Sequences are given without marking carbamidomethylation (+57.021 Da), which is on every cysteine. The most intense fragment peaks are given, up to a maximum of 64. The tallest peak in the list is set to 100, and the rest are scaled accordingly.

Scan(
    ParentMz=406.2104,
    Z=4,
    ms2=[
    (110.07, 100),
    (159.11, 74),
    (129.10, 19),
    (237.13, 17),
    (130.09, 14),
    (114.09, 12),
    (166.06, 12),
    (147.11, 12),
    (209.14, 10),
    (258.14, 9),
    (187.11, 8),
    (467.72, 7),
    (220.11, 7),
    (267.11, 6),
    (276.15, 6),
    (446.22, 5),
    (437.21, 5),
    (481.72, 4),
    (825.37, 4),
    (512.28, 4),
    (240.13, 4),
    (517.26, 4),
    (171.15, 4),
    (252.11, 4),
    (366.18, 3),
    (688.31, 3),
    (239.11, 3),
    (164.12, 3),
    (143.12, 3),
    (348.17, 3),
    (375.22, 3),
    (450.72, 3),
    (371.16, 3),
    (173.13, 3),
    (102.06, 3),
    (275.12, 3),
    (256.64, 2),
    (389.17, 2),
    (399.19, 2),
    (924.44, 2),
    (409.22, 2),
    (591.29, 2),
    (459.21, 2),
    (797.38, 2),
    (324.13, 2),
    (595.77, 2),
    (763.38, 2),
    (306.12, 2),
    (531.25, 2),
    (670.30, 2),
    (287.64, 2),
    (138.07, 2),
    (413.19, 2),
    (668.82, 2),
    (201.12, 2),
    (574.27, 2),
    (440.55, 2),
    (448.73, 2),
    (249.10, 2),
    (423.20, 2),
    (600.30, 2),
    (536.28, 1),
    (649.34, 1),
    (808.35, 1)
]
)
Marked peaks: 102.06 imm E, 110.07 imm H, 129.10 y1-H2O, 130.09 y1-NH3, 147.11 y1, 159.11 a2, 187.11 b2, 209.14 internal-VH-CO, 237.13 internal-VH, 239.11 internal-HE-CO, 249.10 internal-HE-H2O, 252.11 internal-HN, 256.64 y4²⁺, 258.14 y2-H2O, 267.11 internal-HE, 275.12 internal-HH, 276.15 y2, 306.12 internal-HEG-H2O, 324.13 internal-HEG, 348.17 internal-VHE-H2O, 366.18 internal-VHE, 375.22 y3, 389.17 internal-HNH, 423.20 internal-VHEG, 437.21 internal-HEGL, 446.22 y11³⁺, 450.72 y7²⁺, 512.28 y4, 591.29 b6-H2O, 600.30 y10²⁺, 649.34 y5, 668.82 y11²⁺, 763.38 y6
Top candidate: SVVHEGLHNHHVEK [99%]
PTMs: none
Mass error: +0.3 ppm
Matched intensity: 76%

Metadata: The sample was sourced from Rattus norvegicus. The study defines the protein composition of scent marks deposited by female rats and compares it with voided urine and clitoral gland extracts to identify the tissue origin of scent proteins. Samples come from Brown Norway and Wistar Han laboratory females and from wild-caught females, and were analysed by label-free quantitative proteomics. Proteolytic enzyme: trypsin.